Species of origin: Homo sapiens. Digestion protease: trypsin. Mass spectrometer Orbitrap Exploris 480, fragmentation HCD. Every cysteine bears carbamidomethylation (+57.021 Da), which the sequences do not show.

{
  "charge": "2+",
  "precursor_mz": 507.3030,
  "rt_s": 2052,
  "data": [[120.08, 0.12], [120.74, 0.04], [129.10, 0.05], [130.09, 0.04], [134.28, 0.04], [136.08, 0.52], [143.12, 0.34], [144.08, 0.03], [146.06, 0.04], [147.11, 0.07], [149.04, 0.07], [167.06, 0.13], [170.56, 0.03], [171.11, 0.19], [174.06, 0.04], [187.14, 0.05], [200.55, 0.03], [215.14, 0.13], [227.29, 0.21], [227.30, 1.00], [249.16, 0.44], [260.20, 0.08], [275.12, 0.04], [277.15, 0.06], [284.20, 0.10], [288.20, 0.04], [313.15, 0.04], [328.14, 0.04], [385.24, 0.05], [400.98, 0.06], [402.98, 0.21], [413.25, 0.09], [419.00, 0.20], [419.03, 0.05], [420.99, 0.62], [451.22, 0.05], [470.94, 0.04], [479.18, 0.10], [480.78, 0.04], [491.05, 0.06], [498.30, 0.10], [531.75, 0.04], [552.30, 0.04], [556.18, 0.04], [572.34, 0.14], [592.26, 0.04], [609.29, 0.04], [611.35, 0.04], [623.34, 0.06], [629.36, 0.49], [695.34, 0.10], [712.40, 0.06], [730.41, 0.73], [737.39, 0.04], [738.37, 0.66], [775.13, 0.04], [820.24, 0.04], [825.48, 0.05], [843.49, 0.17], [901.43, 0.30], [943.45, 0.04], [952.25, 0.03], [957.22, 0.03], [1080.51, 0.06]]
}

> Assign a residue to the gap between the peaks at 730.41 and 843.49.
A difference of 113.08 is observed; it matches leucine or isoleucine (L/I), residue mass 113.08.

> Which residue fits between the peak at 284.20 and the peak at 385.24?
The residue matching the gap of 101.04 is threonine (T), residue mass 101.05.

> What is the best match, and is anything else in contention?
{"GLLTGPSQLK": "99%"}

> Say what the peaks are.
730.41: y7 | 629.36: y6 | 143.12: a2 | 171.11: b2 | 843.49: y8 | 572.34: y5 | 498.30: p-H2O++ | 284.20: b3 | 413.25: y8-H2O++ | 260.20: y2 | 147.11: y1 | 712.40: y7-H2O | 385.24: b4 | 129.10: y1-H2O | 825.48: y8-H2O | 130.09: y1-NH3 | 611.35: y6-H2O | 313.15: internal PSQ
Probably mixed in: LYDAYELK/2 at m/z 507.76, with 277.15: b2 | 552.30: y4 | 623.34: y5 | 738.37: y6 | 901.43: y7